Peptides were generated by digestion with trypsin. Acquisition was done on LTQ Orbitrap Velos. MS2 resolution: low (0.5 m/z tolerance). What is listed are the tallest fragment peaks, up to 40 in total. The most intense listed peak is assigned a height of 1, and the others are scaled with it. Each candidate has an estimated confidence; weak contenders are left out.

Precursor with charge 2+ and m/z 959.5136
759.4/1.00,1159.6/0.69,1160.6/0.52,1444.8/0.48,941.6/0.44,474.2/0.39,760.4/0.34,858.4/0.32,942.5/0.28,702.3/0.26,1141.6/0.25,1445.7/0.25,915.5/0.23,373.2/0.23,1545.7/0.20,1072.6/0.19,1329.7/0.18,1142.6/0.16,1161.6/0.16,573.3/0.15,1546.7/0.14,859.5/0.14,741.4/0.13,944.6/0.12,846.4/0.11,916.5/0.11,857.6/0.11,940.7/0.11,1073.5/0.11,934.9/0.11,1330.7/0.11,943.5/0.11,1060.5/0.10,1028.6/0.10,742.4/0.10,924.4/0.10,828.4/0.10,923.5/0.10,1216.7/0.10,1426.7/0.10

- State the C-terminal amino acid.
  Arginine, i.e. R.

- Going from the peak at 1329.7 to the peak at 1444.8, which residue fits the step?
  The gap is 115.1, which matches aspartate (D), residue mass 115.0.

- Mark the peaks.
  [(373.2, "y3 +PTR"), (573.3, "y5 +VT"), (702.3, "y6 +E"), (858.4, "y8 +VG"), (1072.6, "y10 +LT"), (1159.6, "y11 +S"), (1329.7, "y13 +GI"), (1444.8, "y14 +D"), (857.6, "y17 2+ +IGV"), (846.4, "b9"), (1060.5, "b11 +LT"), (1216.7, "b13 +VG"), (1545.7, "b16 +EVT"), (828.4, "b9-H2O"), (474.2, "y4 or b5"), (741.4, "b8-H2O or y7-H2O"), (759.4, "y7 or b8"), (1141.6, "b12-H2O or y11-H2O"), (1426.7, "b15-H2O or y14-H2O"), (859.5, "y8 iso1"), (1073.5, "y10 iso1"), (1160.6, "y11 iso1"), (1330.7, "y13 iso1"), (1445.7, "y14 iso1"), (1546.7, "b16 iso1")]

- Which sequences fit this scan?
  GFIGVDGISLTVGEVTPTR [confident]